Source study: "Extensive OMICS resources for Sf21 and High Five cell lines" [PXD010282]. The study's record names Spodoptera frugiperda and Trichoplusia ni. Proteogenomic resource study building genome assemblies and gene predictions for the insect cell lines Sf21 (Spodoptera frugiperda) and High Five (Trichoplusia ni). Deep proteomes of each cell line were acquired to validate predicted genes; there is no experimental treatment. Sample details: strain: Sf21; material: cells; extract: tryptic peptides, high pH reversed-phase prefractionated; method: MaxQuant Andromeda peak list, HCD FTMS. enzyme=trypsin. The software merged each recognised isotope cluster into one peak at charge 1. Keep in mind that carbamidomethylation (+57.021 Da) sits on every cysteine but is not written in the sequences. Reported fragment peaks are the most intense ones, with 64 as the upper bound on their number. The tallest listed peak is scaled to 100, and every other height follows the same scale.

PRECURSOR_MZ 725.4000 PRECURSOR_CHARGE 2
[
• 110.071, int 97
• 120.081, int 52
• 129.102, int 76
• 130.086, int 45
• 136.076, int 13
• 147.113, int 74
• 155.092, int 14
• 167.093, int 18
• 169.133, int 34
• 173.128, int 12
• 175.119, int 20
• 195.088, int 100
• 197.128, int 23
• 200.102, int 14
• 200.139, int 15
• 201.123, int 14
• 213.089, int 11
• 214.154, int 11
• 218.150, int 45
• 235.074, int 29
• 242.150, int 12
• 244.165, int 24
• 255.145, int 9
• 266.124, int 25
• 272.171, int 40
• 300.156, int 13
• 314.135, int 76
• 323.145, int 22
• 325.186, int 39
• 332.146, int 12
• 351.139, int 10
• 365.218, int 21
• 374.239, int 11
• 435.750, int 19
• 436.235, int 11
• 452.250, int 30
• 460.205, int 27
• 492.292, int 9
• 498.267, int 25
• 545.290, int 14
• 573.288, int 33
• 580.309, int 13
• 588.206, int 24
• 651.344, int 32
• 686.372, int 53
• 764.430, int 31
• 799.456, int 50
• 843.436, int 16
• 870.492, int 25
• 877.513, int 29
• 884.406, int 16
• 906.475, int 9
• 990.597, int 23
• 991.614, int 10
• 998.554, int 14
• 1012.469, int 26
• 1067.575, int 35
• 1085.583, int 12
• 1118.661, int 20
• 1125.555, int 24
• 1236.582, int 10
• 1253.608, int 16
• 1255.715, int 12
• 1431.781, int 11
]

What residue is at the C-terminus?
Lysine (K)

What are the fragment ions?
- b2, 195.088
- immonium H, 110.071
- b3-H2O, 314.135
- y1-H2O, 129.102
- y1, 147.113
- b6, 686.372
- immonium F, 120.081
- b7, 799.456
- y1-NH3, 130.086
- y2, 218.150
- b10-H2O, 1067.575
- b5, 573.288
- y6, 651.344
- y7, 764.430
- y4, 452.250
- y8, 877.513
- b4, 460.205
- HQ internal, 266.124
- b8, 870.492
- y9, 990.597
- GHQ internal, 323.145
- y3, 365.218
- y10, 1118.661
- b8 2+, 435.750
- a2, 167.093
- y2-H2O, 200.139
- AQ internal, 200.102
- a5, 545.290
- y2-NH3, 201.123
- b9, 998.554
- y5, 580.309
- b3, 332.146
- y11, 1255.715
- b10, 1085.583
- QI internal, 242.150
- QI-CO internal, 214.154
- HQII internal, 492.292

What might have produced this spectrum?
  HGHQIILAQSFAK (confidence 0.99)

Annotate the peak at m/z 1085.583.
m/z 1085.583 corresponds to b10, i.e. the first 10 residues (HGHQIILAQS), charge 1+.

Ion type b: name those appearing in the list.
b2, b3, b4, b5, b6, b7, b8, b9 and b10.